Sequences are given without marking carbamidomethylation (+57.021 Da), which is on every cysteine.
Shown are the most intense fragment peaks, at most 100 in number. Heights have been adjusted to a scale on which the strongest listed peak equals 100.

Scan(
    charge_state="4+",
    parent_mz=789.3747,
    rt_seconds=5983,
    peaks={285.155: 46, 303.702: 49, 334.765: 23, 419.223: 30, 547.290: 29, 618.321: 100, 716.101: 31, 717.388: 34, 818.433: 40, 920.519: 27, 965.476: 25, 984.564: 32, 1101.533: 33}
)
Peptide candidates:
- ETGKVTNEIEWLTADEEDEFTVAQANSK, low
Precursor neutral mass: 3153.470 Da
Peak identities: 618.321 [y6]; 818.433 [y8]; 717.388 [y7]; 1101.533 [b10]; 419.223 [y4]; 547.290 [y5]

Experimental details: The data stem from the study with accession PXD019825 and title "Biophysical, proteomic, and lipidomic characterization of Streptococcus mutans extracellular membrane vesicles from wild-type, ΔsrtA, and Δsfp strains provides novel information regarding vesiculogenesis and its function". This sample is of Streptococcus mutans serotype C origin. Proteolysis: trypsin. Which instrument? Q Exactive HF.